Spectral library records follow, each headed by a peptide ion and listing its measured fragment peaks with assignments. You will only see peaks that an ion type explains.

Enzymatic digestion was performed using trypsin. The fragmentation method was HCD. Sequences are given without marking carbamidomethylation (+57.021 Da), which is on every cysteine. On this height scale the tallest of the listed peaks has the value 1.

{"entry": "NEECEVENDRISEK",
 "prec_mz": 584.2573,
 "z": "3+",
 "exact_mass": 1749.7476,
 "mzs": [129.103, 130.087, 133.043, 147.113, 201.124, 216.098, 226.082, 227.067, 244.094, 262.086, 272.070, 290.081, 363.188, 373.135, 431.226, 495.746, 545.281, 600.799, 609.802, 632.372, 681.305, 689.818, 745.335, 754.340, 861.443, 972.476, 990.484, 1089.556, 1218.591],
 "intensities": [0.357, 0.294, 0.293, 0.433, 0.309, 0.969, 0.412, 0.198, 0.538, 0.283, 0.310, 0.621, 0.280, 0.190, 0.178, 0.545, 0.738, 0.337, 0.504, 0.355, 0.180, 1.000, 0.426, 0.655, 0.585, 0.238, 0.931, 0.602, 0.292],
 "assignment": ["y1-H2O", "y1-NH3", "C(cam) immonium", "y1", "internal IS", "a2", "b2-H2O", "b2-NH3", "b2", "internal EC-CO", "internal EC-H2O", "internal EC", "y3", "b3", "y7(2+)", "y8(2+)", "y9(2+)", "y10-H2O(2+)", "y10(2+)", "y5", "y11-NH3(2+)", "y11(2+)", "y12-H2O(2+)", "y12(2+)", "y7", "y8-H2O", "y8", "y9", "y10"]}
ID confidence: secure, 99%

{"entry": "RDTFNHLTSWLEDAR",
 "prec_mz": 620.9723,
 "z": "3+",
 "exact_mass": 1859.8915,
 "mzs": [159.092, 175.119, 246.156, 386.180, 493.244, 603.311, 606.301, 634.295, 771.354, 789.388, 876.422, 977.470, 1090.553],
 "intensities": [0.198, 0.345, 0.741, 0.606, 0.130, 0.206, 0.148, 1.000, 0.329, 0.188, 0.311, 0.637, 0.169],
 "assignment": ["W immonium", "y1", "y2", "b6(2+)", "b8(2+)", "y5", "a5", "b5", "b6", "y6", "y7", "y8", "y9"]}
ID confidence: secure, 99%

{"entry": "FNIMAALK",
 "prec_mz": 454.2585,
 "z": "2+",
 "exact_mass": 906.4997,
 "mzs": [84.082, 86.097, 87.056, 104.053, 120.081, 129.102, 130.087, 147.113, 157.134, 185.129, 234.124, 245.093, 260.198, 262.119, 274.123, 316.169, 331.234, 387.206, 402.271, 533.312, 646.398, 760.434],
 "intensities": [0.096, 0.873, 0.036, 0.037, 1.000, 0.135, 0.077, 0.167, 0.082, 0.037, 0.054, 0.073, 0.086, 0.195, 0.069, 0.038, 0.053, 0.043, 0.090, 0.100, 0.062, 0.038],
 "assignment": ["K-NH3 immonium", "L/I immonium", "N immonium", "M immonium", "F immonium", "y1-H2O", "y1-NH3", "y1", "internal AL-CO", "internal AL", "a2", "b2-NH3", "y2", "b2", "internal MAA", "internal IMA", "y3", "internal IMAA", "y4", "y5", "y6", "y7"]}
ID confidence: secure, 99%